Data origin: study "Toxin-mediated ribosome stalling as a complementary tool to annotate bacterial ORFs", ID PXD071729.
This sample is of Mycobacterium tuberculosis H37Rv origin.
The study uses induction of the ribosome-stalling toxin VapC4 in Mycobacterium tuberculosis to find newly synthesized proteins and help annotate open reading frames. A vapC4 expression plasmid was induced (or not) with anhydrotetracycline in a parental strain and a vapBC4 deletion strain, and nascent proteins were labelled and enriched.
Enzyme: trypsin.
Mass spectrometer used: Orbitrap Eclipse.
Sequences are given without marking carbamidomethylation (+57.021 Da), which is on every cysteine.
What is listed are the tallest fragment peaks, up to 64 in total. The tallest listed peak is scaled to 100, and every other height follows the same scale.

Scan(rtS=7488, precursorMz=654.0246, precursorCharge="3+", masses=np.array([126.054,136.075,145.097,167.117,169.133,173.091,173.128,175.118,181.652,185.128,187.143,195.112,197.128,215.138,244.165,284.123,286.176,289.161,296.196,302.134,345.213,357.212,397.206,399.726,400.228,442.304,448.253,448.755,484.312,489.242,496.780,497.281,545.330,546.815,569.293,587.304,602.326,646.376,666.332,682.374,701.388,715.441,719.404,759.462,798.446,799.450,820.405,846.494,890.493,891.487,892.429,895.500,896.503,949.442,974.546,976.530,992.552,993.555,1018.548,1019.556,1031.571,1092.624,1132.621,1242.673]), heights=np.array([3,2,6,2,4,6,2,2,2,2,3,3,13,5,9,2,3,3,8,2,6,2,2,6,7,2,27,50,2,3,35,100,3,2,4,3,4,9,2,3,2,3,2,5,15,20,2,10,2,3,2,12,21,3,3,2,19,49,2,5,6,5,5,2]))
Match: TAIAETLQTGQSLTSITPK [0.99]
Chemical formula: C84H146N22O31; Intensity explained: 15%; Neutral mass: 1959.052 Da; Stretches of unproven order: T1-A2, E5-T6, L7-Q8, S15-I16, P18-K19
Annotated peaks:
244.165  y(2)
345.213  y(3)
545.330  y(5)
646.376  y(6)
759.462  y(7)
846.494  y(8)
974.546  y(9)
1031.571  y(10)
1132.621  y(11)
173.091  b(2)
286.176  b(3)
357.212  b(4)
587.304  b(6)
1242.673  y(12)-H2O
569.293  b(6)-H2O
682.374  b(7)-H2O
145.097  a(2)
Likely also present: LTVPPPVIAENR (2+), giving y(1) 175.118, b(2) 215.138, y(2) 289.161, y(4) 489.242, y(5) 602.326, y(6) 701.388, y(7) 798.446, y(8) 895.500, y(9) 992.552